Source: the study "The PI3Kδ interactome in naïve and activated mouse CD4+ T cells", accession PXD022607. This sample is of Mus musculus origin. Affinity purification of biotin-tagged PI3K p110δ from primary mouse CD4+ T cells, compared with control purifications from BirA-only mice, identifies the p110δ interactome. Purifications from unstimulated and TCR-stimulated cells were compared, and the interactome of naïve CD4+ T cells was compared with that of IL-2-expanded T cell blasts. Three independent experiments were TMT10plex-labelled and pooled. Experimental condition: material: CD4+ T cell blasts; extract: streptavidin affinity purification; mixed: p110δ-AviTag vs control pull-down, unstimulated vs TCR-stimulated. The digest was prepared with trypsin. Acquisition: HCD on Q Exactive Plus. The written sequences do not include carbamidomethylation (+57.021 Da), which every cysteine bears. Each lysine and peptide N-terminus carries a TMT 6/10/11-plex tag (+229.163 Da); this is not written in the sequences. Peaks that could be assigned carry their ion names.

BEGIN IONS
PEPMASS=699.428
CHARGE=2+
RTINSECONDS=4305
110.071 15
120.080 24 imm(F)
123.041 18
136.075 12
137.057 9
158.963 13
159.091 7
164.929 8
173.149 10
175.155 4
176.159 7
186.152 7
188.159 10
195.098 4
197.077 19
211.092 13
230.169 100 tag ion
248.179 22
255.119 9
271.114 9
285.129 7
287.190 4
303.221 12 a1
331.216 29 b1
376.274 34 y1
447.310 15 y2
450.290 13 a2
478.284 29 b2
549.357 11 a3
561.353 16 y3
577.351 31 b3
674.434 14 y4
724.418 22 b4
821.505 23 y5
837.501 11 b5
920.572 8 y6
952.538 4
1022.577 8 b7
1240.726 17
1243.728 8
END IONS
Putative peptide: TFVFLNAK, probability 99%
Modifications: only the fixed ones | Cleavages seen: 7 of 7 | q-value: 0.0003 | Species: Mus musculus | Order not shown by the fragments: none